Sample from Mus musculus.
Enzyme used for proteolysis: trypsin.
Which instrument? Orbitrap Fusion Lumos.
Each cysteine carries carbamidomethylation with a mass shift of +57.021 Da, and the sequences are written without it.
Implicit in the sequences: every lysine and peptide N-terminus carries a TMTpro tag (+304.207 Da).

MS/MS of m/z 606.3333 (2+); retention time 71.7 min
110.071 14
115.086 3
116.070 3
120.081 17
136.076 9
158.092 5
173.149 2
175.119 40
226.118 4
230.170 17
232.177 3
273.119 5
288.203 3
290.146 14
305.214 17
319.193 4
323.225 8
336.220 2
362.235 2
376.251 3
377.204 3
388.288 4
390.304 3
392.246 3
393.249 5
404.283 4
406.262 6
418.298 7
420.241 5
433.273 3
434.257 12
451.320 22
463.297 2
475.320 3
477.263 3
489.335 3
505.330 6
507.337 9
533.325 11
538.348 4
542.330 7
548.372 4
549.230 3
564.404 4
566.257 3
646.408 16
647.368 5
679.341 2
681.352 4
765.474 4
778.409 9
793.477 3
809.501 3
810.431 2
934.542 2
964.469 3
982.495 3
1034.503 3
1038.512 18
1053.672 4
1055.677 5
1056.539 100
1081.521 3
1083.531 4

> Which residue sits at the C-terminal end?
R, arginine.

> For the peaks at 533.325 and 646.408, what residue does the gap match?
Gap: 113.083 | Match: leucine or isoleucine (L/I) | Residue mass: 113.084

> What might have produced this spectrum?
1. EVLFEDR (prob. 99%)

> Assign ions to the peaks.
immonium F at 120.08, y1-NH3 at 158.09, y1 at 175.12, y2-NH3 at 273.12, y2 at 290.15, tag ion at 305.21, a1 at 406.26, b1 at 434.26, a2 at 505.33, b2 at 533.33, y4-NH3 at 549.23, y4 at 566.26, b3 at 646.41, y5 at 679.34, y6 at 778.41, b4 at 793.48

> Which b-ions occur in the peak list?
b1, b2, b3 and b4.

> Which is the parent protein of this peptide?
Lysine-specific demethylase 9 (Rsbn1, Q80T69), residues 572 to 578.

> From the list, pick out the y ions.
y1, y2, y4, y5 and y6.